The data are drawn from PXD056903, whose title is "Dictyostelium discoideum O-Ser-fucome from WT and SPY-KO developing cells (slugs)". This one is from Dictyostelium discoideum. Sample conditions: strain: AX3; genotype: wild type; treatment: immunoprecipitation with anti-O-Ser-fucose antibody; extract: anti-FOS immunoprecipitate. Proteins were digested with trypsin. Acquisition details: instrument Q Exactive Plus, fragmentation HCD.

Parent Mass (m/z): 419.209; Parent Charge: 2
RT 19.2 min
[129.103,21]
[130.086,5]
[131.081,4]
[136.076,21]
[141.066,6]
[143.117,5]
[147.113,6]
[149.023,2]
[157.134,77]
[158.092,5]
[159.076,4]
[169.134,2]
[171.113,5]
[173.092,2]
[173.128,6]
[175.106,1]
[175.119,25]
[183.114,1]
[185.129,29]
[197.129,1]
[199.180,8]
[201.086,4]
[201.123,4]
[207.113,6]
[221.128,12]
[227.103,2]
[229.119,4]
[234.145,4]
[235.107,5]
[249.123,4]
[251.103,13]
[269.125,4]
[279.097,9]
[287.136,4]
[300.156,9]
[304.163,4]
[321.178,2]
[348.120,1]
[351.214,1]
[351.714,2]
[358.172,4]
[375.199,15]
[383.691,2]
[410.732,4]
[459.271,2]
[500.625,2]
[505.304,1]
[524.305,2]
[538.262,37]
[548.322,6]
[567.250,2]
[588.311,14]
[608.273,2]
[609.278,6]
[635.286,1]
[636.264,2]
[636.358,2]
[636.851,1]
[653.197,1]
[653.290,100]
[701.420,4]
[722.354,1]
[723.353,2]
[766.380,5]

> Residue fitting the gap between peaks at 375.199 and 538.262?
Peak-to-peak difference 163.063; matches tyrosine (Y), residue mass 163.063.

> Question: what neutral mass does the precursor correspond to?
836.403 Da, where the mass equals 2 times (m/z − 1.00728).

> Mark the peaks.
y1 +R = 175.119 | y2 +E = 304.163 | y3 +A = 375.199 | y4 +Y = 538.262 | y5 +D = 653.290 | y6 +L = 766.380 | y6^2 = 383.691 | b2 +AL = 185.129 | b3 +D = 300.156 | y1-NH3 = 158.092 | y2-NH3 = 287.136 | y3-NH3 = 358.172 | y5-NH3 = 636.264 | a2 = 157.134 | AE-CO internal = 173.092 | AE internal = 201.086 | LD-CO internal = 201.123 | YA-CO internal = 207.113 | LD internal = 229.119 | YA internal = 235.107 | DY-CO internal = 251.103 | DY internal = 279.097 | immonium Y = 136.076

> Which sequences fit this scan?
* ALDYAER	almost certain, 99%

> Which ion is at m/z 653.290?
The signal at m/z 653.290 is annotated y5: the last 5 residues (DYAER), charge 1+.

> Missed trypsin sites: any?
None.

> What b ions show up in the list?
b2 and b3.